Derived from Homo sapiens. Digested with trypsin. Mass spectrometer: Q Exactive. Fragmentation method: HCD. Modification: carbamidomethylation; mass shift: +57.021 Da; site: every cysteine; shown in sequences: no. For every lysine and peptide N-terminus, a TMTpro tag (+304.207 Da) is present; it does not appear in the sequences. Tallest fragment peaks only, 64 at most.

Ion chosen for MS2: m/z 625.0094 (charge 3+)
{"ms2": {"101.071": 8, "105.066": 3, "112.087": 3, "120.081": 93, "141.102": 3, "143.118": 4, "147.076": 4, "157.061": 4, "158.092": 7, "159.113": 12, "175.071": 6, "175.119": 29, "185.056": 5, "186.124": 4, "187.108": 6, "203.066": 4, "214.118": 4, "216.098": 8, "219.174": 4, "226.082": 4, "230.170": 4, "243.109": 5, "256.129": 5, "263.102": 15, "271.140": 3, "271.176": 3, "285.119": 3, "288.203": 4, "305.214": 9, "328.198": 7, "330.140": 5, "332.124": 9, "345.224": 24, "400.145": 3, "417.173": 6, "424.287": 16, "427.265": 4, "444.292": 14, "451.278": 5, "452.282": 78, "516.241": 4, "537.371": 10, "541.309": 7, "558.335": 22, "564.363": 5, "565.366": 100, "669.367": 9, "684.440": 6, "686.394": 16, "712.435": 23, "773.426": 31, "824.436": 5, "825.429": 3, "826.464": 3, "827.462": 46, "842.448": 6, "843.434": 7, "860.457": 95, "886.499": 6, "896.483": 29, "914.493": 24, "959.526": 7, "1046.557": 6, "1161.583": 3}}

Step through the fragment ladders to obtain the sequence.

Neutral mass 1872.006 Da (precursor m/z 625.0094, 3+).

From the C-terminus, the y series, with water plus one proton (19.018) as its origin:
y1 175.119: +156.101 = R
y2 288.203: +113.084 = L/I
y3 345.224: +57.021 = G
y4 444.292: +99.068 = V
y5 558.335: +114.043 = N
y6 686.394: +128.059 = Q
y7 773.426: +87.032 = S
y8 860.457: +87.031 = S
y9 959.526: +99.069 = V
y10 1046.557: +87.031 = S
y11 1161.583: +115.026 = D
Last y ion to whole peptide (MH+): 711.43 = a gap, not read here

b series, N-terminal end first, starting from the mass of a proton (1.007):
b1 452.282: +451.275 = F with the terminal +304.21
b2 565.366: +113.084 = L/I
b3 712.435: +147.069 = F
b4 827.462: +115.027 = D
b5 914.493: +87.031 = S

For the matched peptide, FLFDSVSSQNVGLR, the calculated mass is 1872.007 Da. These steps cannot tell L from I.

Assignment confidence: 0.99
What each peak is: 101.071 immonium Q, 112.087 immonium R-NH3, 120.081 immonium F, 147.076 int. SS-CO, 157.061 int. SS-H2O, 158.092 y1-NH3, 159.113 int. SV-CO, 175.071 int. SS, 175.119 y1, 185.056 int. DS-H2O, 186.124 int. NV-CO, 187.108 int. SV, 203.066 int. DS, 214.118 int. NV, 216.098 int. SQ, 243.109 int. QN, 263.102 int. FD, 271.140 int. NVG, 271.176 y2-NH3, 288.203 y2, 305.214 cleaved tag, 328.198 y3-NH3, 330.140 int. SQN, 345.224 y3, 417.173 int. SSQN, 424.287 a1, 427.265 y4-NH3, 444.292 y4, 452.282 b1, 537.371 a2, 541.309 y5-NH3, 558.335 y5, 565.366 b2, 669.367 y6-NH3, 684.440 a3, 686.394 y6, 712.435 b3, 773.426 y7, 827.462 b4, 842.448 y8-H2O, 843.434 y8-NH3, 860.457 y8, 886.499 a5, 896.483 b5-H2O, 914.493 b5, 959.526 y9, 1046.557 y10, 1161.583 y11